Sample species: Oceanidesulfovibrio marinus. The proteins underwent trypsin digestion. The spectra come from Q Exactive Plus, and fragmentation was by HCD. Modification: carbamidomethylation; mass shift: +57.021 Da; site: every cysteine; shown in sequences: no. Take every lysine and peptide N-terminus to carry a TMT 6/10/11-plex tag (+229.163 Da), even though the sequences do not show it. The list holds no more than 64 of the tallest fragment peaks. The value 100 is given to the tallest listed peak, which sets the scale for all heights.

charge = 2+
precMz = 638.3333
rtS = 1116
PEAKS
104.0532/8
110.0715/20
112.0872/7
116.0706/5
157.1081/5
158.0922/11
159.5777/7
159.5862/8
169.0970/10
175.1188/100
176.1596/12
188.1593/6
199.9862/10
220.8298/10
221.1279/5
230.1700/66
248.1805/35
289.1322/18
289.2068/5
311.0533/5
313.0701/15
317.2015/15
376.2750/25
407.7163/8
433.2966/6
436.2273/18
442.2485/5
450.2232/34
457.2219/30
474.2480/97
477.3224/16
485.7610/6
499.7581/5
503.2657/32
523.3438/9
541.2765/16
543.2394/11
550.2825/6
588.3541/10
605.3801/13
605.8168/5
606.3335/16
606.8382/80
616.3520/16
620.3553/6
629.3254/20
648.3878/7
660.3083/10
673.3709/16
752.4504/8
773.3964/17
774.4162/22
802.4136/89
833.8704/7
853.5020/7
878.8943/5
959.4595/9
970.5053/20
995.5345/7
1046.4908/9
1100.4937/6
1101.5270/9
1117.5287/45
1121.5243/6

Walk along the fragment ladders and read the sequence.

The precursor's neutral mass is 1274.652 Da, given m/z 638.3333 and charge 2+.

y ladder as read from the C-terminus, with water plus a proton (19.018) as the base:
y1 175.1188: +156.1010 = R
y? 474.2480: +299.1292 = a gap, not read here
y? 660.3083: +186.0603 = possibly W, or A + D, or E + G
y? 773.3964: +113.0881 = L/I
y? 959.4595: +186.0631 = possibly W, or A + D, or E + G
The last y ion falls 316.20 short of MH+, which corresponds to S with the terminal +229.16

The b ladder begins at 1.007 (a proton) and is read from the N-terminus:
b1 317.2015: +316.1942 = S with the terminal +229.16
b? 503.2657: +186.0642 = possibly W, or A + D, or E + G
b? 616.3520: +113.0863 = L/I
b? 673.3709: +57.0189 = G
b? 802.4136: +129.0427 = E
b? 970.5053: +168.0917 = possibly A + P
What remains between the final b ion and the whole peptide (MH+, less water)? 287.14 = possibly M + R, or T + W

b 970.5053 plus y 175.1188 differs from the neutral mass plus two protons by 131.04 = M

The steps fix S[186.0642 Da]LGE[168.0917 Da]MR, where a mass stands for residues that they leave open. Mass does not tell L from I, so L stands for either.

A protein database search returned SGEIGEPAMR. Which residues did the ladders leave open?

- GE: calculated 186.064, observed 186.0642
- PA: calculated 168.090, observed 168.0917
Its calculated mass is 1274.649 Da, and the precursor gives 1274.652.

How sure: 0.99
Assignments:
175.1188: y1
474.2480: y4
802.4136: b6
230.1700: tag ion
503.2657: b3
457.2219: y4-NH3
774.4162: a6
970.5053: b8
629.3254: p-H2O++
289.1322: y2-NH3
773.3964: y7
673.3709: b5
616.3520: b4
317.2015: b1
158.0922: y1-NH3
660.3083: y6
588.3541: a4
169.0970: PA internal
959.4595: y9
104.0532: immonium M
112.0872: immonium R-NH3
157.1081: y1-H2O
289.2068: a1